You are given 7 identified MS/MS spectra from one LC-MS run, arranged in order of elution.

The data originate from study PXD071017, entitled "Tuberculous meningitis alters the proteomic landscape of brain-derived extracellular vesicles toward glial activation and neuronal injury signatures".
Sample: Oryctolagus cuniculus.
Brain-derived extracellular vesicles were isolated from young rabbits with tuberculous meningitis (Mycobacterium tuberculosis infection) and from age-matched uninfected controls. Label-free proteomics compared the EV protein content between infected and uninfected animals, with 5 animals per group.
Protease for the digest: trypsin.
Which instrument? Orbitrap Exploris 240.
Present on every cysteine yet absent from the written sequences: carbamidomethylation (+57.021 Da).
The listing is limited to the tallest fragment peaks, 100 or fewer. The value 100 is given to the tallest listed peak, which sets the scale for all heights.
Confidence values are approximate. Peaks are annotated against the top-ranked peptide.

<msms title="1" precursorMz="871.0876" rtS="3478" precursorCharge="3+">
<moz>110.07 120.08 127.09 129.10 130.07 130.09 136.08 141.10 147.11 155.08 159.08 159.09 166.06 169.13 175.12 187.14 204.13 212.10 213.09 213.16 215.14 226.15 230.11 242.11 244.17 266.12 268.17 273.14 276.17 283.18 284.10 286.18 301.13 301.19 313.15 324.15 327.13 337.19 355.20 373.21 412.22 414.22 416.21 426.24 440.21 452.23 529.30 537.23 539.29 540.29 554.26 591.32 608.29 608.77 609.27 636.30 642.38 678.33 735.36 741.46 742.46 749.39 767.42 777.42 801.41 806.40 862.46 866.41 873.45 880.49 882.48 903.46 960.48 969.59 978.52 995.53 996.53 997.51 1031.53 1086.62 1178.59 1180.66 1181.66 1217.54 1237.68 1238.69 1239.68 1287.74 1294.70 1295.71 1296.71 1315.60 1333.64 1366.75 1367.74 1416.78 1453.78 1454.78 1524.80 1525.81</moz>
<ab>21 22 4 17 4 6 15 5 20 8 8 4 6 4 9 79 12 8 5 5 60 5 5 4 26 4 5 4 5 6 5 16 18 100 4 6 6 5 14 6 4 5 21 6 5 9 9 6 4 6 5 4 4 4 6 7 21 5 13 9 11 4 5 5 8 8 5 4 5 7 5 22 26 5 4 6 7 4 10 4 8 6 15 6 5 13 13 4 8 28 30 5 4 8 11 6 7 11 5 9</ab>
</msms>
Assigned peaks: y1+ +R (175.12) | y2+ +T (276.17) | y6+ (678.33) | y7+ +G (735.36) | y8+ +A (806.40) | y9+ +P (903.46) | y10+ +G (960.48) | y11+ +A (1031.53) | y12+ +F (1178.59) | b7++ (452.23) | b10-H2O++ (608.77) | b10-NH3++ (609.27) | b11-H2O+ (1315.60) | Imm-H (110.07) | Imm-F (120.08) | Imm-Y (136.08)
ID: QYLVFHDEDSVVFAGPAGSSVETR via the M+1 peak [90%]
Intensity explained: 17%

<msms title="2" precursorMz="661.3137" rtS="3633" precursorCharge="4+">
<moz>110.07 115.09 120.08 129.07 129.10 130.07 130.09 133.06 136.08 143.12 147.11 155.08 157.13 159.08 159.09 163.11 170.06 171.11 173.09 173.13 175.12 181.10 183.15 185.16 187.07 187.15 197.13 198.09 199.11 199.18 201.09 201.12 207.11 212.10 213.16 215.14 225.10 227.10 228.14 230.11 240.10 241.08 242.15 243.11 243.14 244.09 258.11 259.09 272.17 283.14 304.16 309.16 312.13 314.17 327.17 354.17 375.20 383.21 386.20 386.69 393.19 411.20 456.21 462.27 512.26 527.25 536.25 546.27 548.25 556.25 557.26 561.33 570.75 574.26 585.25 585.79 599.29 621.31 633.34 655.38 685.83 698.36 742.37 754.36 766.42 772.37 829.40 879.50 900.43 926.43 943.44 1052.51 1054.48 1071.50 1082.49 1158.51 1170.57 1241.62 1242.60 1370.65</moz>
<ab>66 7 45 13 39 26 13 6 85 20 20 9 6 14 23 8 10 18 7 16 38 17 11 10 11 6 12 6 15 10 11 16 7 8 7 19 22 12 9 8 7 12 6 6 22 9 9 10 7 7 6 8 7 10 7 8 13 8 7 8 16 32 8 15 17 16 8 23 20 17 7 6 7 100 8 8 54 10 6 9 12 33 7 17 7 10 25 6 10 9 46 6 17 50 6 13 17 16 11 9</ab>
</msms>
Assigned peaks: y1+ +R (175.12) | y2+ +E (304.16) | y3+ +A (375.20) | y4+ +H (512.26) | y5+ +S (599.29) | y6+ +V (698.36) | y7+ +M (829.40) | y8+ +N (943.44) | y9+ +Q (1071.50) | y9++ (536.25) | y10+ +V (1170.57) | y10++ (585.79) | y11+ +A (1241.62) | y11++ (621.31) | y12+ +E (1370.65) | y12++ (685.83) | y13++ +L (742.37) | b2+ +HS (225.10) | b3+ +S (312.13) | b4+ +V (411.20) | b5+ +Y (574.26) | b7+ +PT (772.37) | b8+ +Q (900.43) | b10+ +EE (1158.51) | y8-NH3+ (926.43) | y9-NH3+ (1054.48) | y9-H2O++ (527.25) | b4-H2O+ (393.19) | b5-H2O+ (556.25) | b7-H2O+ (754.36) | b10-H2O++ (570.75) | a4+ (383.21) | a5+ (546.27) | internal-AV-CO (143.12) | internal-AV (171.11) | internal-EA-CO (173.09) | internal-PT-H2O (181.10) | internal-PT (199.11) | internal-EA (201.09) | internal-TQ-H2O (212.10) | internal-EL-CO (215.14) | internal-VQ (228.14) | internal-TQ (230.11) | internal-QE-H2O (240.10) | internal-EE-H2O (241.08) | internal-QN (243.11) | internal-EL (243.14) | internal-QE (258.11) | internal-EE (259.09) | internal-PTQ-H2O (309.16) | internal-LEA (314.17) | internal-PTQ (327.17) | internal-PTQE (456.21) | internal-PTQEE (585.25) | Imm-H (110.07) | Imm-Y (136.08)
ID: HSSVYPTQEELEAVQNMVSHAER via the M+1 peak [99%]
Intensity explained: 68%

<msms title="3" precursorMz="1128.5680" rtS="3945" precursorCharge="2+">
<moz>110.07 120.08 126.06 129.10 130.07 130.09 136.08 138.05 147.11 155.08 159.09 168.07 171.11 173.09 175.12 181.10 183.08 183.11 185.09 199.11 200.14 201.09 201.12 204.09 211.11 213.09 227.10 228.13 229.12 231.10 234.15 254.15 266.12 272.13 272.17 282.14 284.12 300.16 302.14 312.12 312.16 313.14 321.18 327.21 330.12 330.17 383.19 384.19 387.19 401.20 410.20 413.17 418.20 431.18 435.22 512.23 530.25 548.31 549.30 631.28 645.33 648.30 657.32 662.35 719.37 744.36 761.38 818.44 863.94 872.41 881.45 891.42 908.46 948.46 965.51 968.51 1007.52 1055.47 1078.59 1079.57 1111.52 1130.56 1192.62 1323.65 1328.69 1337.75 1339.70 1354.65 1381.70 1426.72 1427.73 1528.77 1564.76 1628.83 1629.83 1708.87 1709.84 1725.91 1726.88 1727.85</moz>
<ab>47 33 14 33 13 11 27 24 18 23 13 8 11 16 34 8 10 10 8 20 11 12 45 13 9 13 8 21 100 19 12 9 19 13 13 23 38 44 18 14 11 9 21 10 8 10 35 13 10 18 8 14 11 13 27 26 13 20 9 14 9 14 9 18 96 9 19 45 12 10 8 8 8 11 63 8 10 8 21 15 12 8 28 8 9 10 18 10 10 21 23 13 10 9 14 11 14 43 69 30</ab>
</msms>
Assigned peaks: y1+ +K (147.11) | y2+ +S (234.15) | y3+ +S (321.18) | y4+ +N (435.22) | y5+ +L (548.31) | y6+ +N (662.35) | y7+ +G (719.37) | y8+ +V (818.44) | y9+ +F (965.51) | y10+ +L (1078.59) | y11+ +N (1192.62) | y12+ +F (1339.70) | y13+ +S (1426.72) | y15+ +TT (1628.83) | b2+ +VE (229.12) | b3+ +A (300.16) | b4+ +T (401.20) | b5+ +E (530.25) | y1-H2O+ (129.10) | y1-NH3+ (130.09) | y4-NH3+ (418.20) | y6-NH3+ (645.33) | y16-NH3+ (1708.87) | b2-H2O+ (211.11) | b3-H2O+ (282.14) | b4-H2O+ (383.19) | b5-H2O+ (512.23) | a2+ (201.12) | internal-AT-H2O (155.08) | internal-PT-CO (171.11) | internal-AT (173.09) | internal-PT-H2O (181.10) | internal-EA-H2O (183.08) | internal-PT (199.11) | internal-NL-CO (200.14) | internal-EA (201.09) | internal-TE-H2O (213.09) | internal-EP (227.10) | internal-NL (228.13) | internal-TE (231.10) | internal-EAT-H2O (284.12) | internal-EAT (302.14) | internal-PTTS (387.19) | internal-EATE (431.18) | internal-PTTSFN (648.30) | Imm-F (120.08) | y13+ M+1 (1427.73) | y15+ M+1 (1629.83)
ID: VEATEPTTSFNLFVGNLNSSK via the M+1 peak [85%] / VEATEPTTSFN(deam)LFVGNLNSSK [10%]
Intensity explained: 60%

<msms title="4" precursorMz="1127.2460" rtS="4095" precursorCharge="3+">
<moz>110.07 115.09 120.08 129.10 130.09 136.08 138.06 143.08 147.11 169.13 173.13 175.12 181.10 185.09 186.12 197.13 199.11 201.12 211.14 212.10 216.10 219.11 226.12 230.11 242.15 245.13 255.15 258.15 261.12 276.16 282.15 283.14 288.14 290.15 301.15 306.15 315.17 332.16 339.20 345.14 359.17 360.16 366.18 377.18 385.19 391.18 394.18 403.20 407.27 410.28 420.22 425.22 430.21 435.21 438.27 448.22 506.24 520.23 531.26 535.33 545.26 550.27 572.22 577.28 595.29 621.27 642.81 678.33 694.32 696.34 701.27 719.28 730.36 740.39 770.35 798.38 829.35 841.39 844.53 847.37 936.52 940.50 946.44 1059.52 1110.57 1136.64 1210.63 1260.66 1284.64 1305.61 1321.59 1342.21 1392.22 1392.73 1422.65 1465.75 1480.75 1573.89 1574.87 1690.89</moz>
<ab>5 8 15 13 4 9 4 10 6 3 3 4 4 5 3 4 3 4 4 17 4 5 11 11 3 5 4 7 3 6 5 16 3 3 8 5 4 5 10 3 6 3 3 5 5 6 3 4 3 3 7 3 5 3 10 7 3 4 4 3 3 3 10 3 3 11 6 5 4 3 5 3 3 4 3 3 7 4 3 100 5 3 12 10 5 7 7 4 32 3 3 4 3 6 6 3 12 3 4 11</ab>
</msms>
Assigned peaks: y1+ +K (147.11) | y2+ +E (276.16) | y3+ +D (391.18) | y4+ +E (520.23) | y5+ +T (621.27) | y7+ +PE (847.37) | y8+ +V (946.44) | y9+ +L (1059.52) | y11+ +PQ (1284.64) | y11++ (642.81) | y13+ +PV (1480.75) | y15+ +PL (1690.89) | y20++ (1110.57) | y22++ +SL (1210.63) | y25++ +TYV (1392.22) | y26++ +F (1465.75) | b2+ +AA (143.08) | b3+ +S (230.11) | b4+ +A (301.15) | b5+ +F (448.22) | b6+ +F (595.29) | b7+ +T (696.34) | y1-H2O+ (129.10) | y1-NH3+ (130.09) | y2-H2O+ (258.15) | y7-H2O+ (829.35) | b3-H2O+ (212.10) | b4-H2O+ (283.14) | b5-H2O+ (430.21) | b6-H2O+ (577.28) | b7-H2O+ (678.33) | b8-H2O+ (841.39) | a2+ (115.09) | a5+ (420.22) | internal-PV-CO (169.13) | internal-SL-CO (173.13) | internal-GK (186.12) | internal-PV (197.13) | internal-SL (201.12) | internal-PL (211.14) | internal-SQ (216.10) | internal-AF (219.11) | internal-PQ (226.12) | internal-QL (242.15) | internal-SAF-H2O (288.14) | internal-SAF (306.15) | internal-EGK (315.17) | internal-PQL (339.20) | internal-SQE (345.14) | internal-AFF (366.18) | internal-ASAF (377.18) | internal-PLPV (407.27) | internal-VPQL (438.27) | internal-PETED (572.22) | Imm-F (120.08) | Imm-Y (136.08) | y25++ M+1 (1392.73)
ID: AASAFFTYVSLSQEGKPLPVPQLVPETEDEK via the M+2 peak [99%]
Intensity explained: 75%

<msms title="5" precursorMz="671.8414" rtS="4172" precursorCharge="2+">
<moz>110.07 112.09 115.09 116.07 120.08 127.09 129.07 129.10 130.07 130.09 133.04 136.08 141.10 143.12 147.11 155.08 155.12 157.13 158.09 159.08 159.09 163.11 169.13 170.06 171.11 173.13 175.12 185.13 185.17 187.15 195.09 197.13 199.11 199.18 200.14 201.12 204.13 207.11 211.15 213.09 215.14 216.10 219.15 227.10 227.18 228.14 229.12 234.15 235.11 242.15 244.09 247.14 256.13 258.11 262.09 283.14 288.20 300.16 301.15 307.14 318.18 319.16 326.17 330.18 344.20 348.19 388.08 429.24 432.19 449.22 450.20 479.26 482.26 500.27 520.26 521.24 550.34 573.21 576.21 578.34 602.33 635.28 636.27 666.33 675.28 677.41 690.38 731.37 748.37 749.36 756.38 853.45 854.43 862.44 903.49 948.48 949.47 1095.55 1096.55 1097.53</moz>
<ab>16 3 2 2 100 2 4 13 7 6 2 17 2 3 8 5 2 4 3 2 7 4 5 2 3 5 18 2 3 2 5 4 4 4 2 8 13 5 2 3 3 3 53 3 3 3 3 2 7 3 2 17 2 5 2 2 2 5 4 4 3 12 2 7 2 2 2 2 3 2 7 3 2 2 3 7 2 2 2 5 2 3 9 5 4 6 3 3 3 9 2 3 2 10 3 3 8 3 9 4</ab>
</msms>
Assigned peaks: y1+ +K (147.11) | y2+ +G (204.13) | y3+ +N(deam) (319.16) | y4+ +M (450.20) | y5+ +A (521.24) | y6+ +D (636.27) | y7+ +L (749.36) | y8+ +L (862.44) | y9+ +S (949.47) | y10+ +F (1096.55) | b2+ +FV (247.14) | y1-H2O+ (129.10) | y1-NH3+ (130.09) | y3-H2O+ (301.15) | y4-H2O+ (432.19) | a2+ (219.15) | internal-SL-CO (173.13) | internal-LL-CO (199.18) | internal-SL (201.12) | internal-FS-CO (207.11) | internal-LL (227.18) | internal-LD (229.12) | internal-FS (235.11) | internal-LDA (300.16) | internal-FSL-H2O (330.18) | internal-FSL (348.19) | Imm-F (120.08)
ID: FVFSLLDAMN(deam)GK [95%]
Intensity explained: 56%

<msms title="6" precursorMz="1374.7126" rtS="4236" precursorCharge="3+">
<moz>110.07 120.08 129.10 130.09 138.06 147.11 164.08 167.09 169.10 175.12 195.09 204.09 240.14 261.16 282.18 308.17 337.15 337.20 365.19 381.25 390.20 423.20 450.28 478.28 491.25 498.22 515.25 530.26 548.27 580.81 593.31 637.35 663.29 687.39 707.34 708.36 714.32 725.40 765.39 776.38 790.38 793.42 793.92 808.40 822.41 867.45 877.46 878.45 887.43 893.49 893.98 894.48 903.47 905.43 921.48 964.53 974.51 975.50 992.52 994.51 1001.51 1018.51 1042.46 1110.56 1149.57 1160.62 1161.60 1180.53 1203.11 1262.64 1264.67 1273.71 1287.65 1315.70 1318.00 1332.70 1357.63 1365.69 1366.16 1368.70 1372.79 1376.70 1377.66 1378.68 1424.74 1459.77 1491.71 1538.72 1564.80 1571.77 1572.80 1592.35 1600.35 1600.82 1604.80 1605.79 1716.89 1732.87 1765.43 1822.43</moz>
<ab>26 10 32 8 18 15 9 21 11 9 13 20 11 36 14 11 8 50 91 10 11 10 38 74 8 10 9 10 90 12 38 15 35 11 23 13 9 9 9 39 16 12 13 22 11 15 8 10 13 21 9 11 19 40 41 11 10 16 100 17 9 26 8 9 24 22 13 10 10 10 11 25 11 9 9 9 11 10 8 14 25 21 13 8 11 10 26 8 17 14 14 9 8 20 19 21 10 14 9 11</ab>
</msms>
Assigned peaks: y1+ +K (147.11) | y2+ +N (261.16) | y3+ +E (390.20) | y4+ +T (491.25) | y5+ +G (548.27) | y6+ +D (663.29) | y7+ +L (776.38) | y8+ +E (905.43) | y9+ +L (1018.51) | y10+ +M (1149.57) | y11+ +L (1262.64) | y12+ +N (1376.70) | y13+ +D (1491.71) | y14+ +L (1604.80) | y15+ +K (1732.87) | y23++ (1287.65) | y29++ (1564.80) | y30++ +A (1600.35) | b4+ (365.19) | b5+ +I (478.28) | b6+ +N(deam) (593.31) | b7+ +N (707.34) | b8+ +T (808.40) | b9+ +I (921.48) | b10+ +A (992.52) | b12+ +PA (1160.62) | b12++ (580.81) | b13+ +L (1273.71) | b13++ (637.35) | b15+ +VS (1459.77) | y1-H2O+ (129.10) | y1-NH3+ (130.09) | y5-H2O+ (530.26) | y8-H2O+ (887.43) | y25-H2O++ (1365.69) | y25-NH3++ (1366.16) | b8-H2O+ (790.38) | b9-H2O+ (903.47) | b10-H2O+ (974.51) | b10-NH3+ (975.50) | b16-NH3++ (765.39) | b17-H2O++ (793.42) | b17-NH3++ (793.92) | b19-H2O++ (893.49) | b19-NH3++ (893.98) | a4+ (337.20) | a5+ (450.28) | internal-GH-CO (167.09) | internal-AP (169.10) | internal-GH (195.09) | internal-APA (240.14) | internal-IAP (282.18) | internal-GHI (308.17) | internal-PALV (381.25) | internal-GHIN(deam) (423.20) | internal-EQEK (515.25) | Imm-H (110.07) | b19-NH3++ M+1 (894.48) | y14+ M+1 (1605.79)
ID: AVGHIN(deam)NTIAPALVSSGLSVVEQEKLDNLMLELDGTENK via the M+2 peak [85%] / another sequence or form [15%]
Intensity explained: 75%

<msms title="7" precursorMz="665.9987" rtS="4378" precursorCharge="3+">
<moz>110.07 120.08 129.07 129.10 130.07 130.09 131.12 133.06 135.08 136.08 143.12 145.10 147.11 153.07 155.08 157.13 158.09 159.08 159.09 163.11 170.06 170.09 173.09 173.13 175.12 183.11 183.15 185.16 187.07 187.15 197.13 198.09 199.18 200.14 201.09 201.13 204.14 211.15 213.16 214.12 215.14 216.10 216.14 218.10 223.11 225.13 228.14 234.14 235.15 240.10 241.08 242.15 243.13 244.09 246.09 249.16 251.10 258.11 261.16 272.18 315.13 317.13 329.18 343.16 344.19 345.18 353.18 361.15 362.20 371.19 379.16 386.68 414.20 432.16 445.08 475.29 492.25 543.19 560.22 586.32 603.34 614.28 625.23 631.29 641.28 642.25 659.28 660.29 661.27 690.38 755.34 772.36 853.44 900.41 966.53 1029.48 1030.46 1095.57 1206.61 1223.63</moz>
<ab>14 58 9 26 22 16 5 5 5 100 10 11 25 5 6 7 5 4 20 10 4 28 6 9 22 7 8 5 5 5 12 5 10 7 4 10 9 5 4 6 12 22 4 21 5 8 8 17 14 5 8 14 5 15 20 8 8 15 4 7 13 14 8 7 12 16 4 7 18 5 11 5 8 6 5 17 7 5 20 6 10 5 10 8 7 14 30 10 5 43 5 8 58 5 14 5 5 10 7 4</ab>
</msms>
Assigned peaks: y1+ +K (147.11) | y2+ +S (234.14) | y3+ +Q (362.20) | y4+ +I (475.29) | y5+ +Q (603.34) | y6+ +S (690.38) | y7+ +Y (853.44) | y8+ +I (966.53) | y9+ +E (1095.57) | y10+ +Q (1223.63) | b2+ +NM (246.09) | b3+ +A (317.13) | b4+ +D (432.16) | b5+ +Q (560.22) | b6+ +V (659.28) | b7+ +I (772.36) | b9+ +QE (1029.48) | y1-H2O+ (129.10) | y1-NH3+ (130.09) | y2-H2O+ (216.14) | y3-H2O+ (344.19) | y3-NH3+ (345.18) | y3-NH3++ (173.09) | y5-NH3+ (586.32) | y10-NH3+ (1206.61) | b5-NH3+ (543.19) | b6-H2O+ (641.28) | b6-NH3+ (642.25) | b7-NH3+ (755.34) | a2+ (218.10) | a6+ (631.29) | internal-AD-CO (159.08) | internal-VI-CO (185.16) | internal-AD (187.07) | internal-SQ-H2O (198.09) | internal-QV-CO (200.14) | internal-VI (213.16) | internal-EI-CO (215.14) | internal-SQ (216.10) | internal-YS-CO (223.11) | internal-EI-H2O (225.13) | internal-QV (228.14) | internal-QE-H2O (240.10) | internal-IQ (242.15) | internal-EI (243.13) | internal-DQ (244.09) | internal-YS (251.10) | internal-QE (258.11) | internal-ADQ (315.13) | internal-SQI (329.18) | internal-DQV (343.16) | internal-IQE-H2O (353.18) | internal-YSQ-H2O (361.15) | internal-IQE (371.19) | internal-YSQ (379.16) | internal-ADQV (414.20) | internal-IYSQ (492.25) | Imm-Y (136.08)
ID: NMADQVIQEIYSQIQSK via the M+1 peak [99%]
Intensity explained: 65%